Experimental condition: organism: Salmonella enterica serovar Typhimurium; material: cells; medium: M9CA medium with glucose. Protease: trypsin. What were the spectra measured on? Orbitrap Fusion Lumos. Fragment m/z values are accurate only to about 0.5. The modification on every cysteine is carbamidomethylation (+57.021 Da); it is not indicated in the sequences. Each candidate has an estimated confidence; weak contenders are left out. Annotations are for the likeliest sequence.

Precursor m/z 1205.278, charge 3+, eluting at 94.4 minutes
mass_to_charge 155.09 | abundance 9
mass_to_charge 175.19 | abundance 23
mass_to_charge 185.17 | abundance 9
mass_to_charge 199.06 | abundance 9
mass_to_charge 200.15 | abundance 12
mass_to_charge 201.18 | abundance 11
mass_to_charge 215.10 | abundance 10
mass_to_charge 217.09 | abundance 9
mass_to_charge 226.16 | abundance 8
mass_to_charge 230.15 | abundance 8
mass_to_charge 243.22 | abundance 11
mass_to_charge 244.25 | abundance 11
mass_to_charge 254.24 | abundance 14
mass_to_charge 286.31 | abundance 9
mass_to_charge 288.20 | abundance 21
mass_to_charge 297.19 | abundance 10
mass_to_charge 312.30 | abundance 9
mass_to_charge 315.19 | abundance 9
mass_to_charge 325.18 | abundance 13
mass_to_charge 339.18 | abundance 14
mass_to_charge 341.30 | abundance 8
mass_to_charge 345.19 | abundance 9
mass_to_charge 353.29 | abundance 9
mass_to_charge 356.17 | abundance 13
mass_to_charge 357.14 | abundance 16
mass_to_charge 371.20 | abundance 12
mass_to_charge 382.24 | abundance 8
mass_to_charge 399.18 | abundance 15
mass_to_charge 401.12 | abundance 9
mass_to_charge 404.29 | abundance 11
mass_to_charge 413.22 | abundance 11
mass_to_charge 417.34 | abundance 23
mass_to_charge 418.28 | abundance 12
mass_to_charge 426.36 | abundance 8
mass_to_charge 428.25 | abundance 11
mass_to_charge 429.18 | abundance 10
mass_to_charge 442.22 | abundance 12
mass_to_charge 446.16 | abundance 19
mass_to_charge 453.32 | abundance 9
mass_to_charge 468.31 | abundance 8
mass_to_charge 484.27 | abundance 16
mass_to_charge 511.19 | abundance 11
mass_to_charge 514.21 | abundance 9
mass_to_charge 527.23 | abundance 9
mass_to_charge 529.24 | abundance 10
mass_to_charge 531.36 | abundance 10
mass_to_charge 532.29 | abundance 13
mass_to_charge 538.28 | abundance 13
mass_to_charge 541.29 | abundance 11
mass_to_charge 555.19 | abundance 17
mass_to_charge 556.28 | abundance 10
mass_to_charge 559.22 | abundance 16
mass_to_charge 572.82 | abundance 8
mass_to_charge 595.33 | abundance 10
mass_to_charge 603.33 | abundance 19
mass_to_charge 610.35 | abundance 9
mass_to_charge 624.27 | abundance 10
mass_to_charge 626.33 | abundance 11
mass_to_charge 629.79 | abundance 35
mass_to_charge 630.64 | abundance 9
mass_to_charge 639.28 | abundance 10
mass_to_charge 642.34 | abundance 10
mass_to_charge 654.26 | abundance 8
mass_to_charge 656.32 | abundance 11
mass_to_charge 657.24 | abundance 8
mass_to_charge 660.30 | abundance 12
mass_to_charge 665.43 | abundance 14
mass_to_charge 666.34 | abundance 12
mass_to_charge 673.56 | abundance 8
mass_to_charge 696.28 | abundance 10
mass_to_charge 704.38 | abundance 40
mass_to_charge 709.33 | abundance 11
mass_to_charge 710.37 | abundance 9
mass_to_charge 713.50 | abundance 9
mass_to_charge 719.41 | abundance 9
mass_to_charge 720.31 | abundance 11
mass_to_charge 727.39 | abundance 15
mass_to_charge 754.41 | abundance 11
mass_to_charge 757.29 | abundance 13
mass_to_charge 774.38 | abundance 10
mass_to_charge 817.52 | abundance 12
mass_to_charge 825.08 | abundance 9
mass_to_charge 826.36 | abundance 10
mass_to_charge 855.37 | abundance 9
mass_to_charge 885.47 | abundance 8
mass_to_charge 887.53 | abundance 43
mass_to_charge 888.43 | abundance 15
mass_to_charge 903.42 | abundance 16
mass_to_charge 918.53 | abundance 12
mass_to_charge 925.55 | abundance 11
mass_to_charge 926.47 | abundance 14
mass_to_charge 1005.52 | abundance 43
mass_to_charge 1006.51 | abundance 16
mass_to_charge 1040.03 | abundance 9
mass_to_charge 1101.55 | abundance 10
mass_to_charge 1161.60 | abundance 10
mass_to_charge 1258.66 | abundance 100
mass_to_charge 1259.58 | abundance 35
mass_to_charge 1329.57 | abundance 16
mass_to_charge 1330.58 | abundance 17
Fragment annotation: y1 175.19, y2 288.20, y3 417.34, y4 532.29, y5 603.33, y6 704.38, y7 817.52, y8 918.53, y9 1005.52, y11 1161.60, y12 1258.66, y12 2+ 629.79, b2 217.09, b5 446.16, b6 559.22, b7 660.30, b8 774.38, b9 903.42, b2-H2O 199.06, b4-H2O 357.14, b6-H2O 541.29, b7-H2O 642.34, b8-NH3 757.29, y12 M+1 1259.58
What it could be:
#1 TDSAALTNEDTIVVTAAQQNLQAPGVSTITADEIR [almost certain, 99%]
Theoretical neutral mass: 3612.8119 Da
Matched intensity: 38%
Bonds covered: 17 of 34
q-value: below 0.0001
Order not fixed by the main ion series: T1-D2, S3-A5, D10-A23, G25-V26